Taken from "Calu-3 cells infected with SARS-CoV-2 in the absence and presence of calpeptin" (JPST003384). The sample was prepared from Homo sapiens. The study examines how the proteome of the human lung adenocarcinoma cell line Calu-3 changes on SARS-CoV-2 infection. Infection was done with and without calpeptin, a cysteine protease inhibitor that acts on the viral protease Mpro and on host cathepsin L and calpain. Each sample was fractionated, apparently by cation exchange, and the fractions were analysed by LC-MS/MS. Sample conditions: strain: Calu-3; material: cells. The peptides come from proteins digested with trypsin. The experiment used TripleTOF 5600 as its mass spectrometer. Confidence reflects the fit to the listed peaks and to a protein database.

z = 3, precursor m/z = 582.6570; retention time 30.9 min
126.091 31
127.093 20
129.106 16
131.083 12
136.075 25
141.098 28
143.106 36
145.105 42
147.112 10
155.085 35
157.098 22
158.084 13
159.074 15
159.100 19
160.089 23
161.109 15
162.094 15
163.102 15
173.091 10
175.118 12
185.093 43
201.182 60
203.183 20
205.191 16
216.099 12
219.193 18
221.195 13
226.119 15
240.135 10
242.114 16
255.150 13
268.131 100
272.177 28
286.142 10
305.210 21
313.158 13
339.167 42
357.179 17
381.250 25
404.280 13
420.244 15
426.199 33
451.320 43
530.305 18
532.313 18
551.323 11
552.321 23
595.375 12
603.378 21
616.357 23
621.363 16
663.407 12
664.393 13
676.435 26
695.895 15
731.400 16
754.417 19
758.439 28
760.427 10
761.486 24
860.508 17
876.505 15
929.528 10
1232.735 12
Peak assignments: {"y1 +R": 175.12, "y2 +P": 272.18, "y4 +GK[+304.2054]": 761.49, "y4++": 381.25, "y5 +D": 876.51, "y8++ +GGI": 552.32, "y10++ +GA": 616.36, "b2 +[+42.0106]-AA": 185.09, "b3 +T": 286.14, "b4 +A": 357.18, "y2-NH3": 255.15, "b3-H2O": 268.13, "b4-H2O": 339.17, "b5-H2O": 426.20, "a2": 157.10, "SAG internal": 216.10}
Possible identities: {"[+42.0106]-AATASAGAGGIDGK[+304.2054]PR": "very likely"}
Error: +6.7 ppm | Explained intensity: 32% | Cleavages seen: 9 of 15 | Protein match: Mitochondrial 2-oxoglutarate/malate carrier protein (SLC25A11, Q02978) | Protein's organism: Homo sapiens | Residues the ladder does not order: A1-A2, S5-A6, G7-A8, G9-I11, G13-K14